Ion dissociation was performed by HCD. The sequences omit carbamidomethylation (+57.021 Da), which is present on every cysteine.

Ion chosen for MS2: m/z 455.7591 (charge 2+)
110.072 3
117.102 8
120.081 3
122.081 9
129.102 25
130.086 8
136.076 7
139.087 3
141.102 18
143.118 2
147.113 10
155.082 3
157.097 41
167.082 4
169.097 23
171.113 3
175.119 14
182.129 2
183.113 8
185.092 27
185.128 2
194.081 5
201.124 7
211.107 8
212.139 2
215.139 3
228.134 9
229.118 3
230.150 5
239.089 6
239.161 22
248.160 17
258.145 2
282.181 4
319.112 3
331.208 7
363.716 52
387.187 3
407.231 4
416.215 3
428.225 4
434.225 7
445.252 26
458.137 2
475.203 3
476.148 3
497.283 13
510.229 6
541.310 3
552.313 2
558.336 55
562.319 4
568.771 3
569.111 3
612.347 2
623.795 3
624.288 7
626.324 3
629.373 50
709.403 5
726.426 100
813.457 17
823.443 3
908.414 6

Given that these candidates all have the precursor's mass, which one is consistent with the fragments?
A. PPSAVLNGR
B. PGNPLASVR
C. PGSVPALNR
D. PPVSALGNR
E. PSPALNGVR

E
Number of matched b and y ions: 5 for A, 4 for B, 4 for C, 3 for D and 10 for E.

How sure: confident
Ions assigned:
- y7, 726.426
- y5, 558.336
- y7 2+, 363.716
- y6, 629.373
- a2, 157.097
- b2, 185.092
- y4, 445.252
- int PA, 169.097
- int PA-CO, 141.102
- y8, 813.457
- y1, 175.119
- int LN, 228.134
- y3, 331.208
- y7-NH3, 709.403
- y8 2+, 407.231
- b2-H2O, 167.082
- int PAL, 282.181
- y4-NH3, 428.225
- y5-NH3, 541.310
- int PALNGV, 552.313
- y6-NH3, 612.347
- int AL, 185.128